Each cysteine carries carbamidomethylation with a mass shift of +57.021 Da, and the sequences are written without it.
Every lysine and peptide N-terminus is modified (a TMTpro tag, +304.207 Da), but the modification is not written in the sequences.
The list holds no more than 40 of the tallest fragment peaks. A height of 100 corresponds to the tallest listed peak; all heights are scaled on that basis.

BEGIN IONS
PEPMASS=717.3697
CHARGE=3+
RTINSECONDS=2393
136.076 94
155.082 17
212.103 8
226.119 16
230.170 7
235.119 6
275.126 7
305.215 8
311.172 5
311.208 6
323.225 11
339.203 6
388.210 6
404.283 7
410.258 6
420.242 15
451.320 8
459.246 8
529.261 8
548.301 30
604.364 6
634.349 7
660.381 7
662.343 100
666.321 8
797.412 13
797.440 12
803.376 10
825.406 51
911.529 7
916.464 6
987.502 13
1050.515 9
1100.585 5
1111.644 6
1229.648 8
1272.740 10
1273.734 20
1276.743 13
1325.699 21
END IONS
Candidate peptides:
#1 DQNYPGAIAIHHPNVAE: 99%
Molecular formula: C89[13C]7H145N25[15N]2O29
Theoretical neutral mass: 2149.0877 Da
Bond coverage: 10 of 16
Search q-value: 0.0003
Specificity: one end was not made by the enzyme
Peak labels:
m/z 136.076: imm(Y)
m/z 155.082: internal PG
m/z 212.103: internal PN
m/z 226.119: internal PGA
m/z 235.119: internal HP
m/z 275.126: internal HH
m/z 305.215: whole tag
m/z 311.172: internal PNV
m/z 339.203: internal PGAI
m/z 388.210: internal IHH
m/z 420.242: b1+
m/z 459.246: internal AIHH
m/z 529.261: y5+
m/z 548.301: b2+
m/z 634.349: a3+
m/z 662.343: b3+
m/z 666.321: y6+
m/z 797.412: a4+
m/z 803.376: y7+
m/z 825.406: b4+
m/z 916.464: y8+
m/z 987.502: y9+
m/z 1050.515: b7+
m/z 1100.585: y10+
m/z 1325.699: y13+

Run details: The sample was obtained from Mus musculus. The digesting enzyme was trypsin. The fragmentation method was HCD.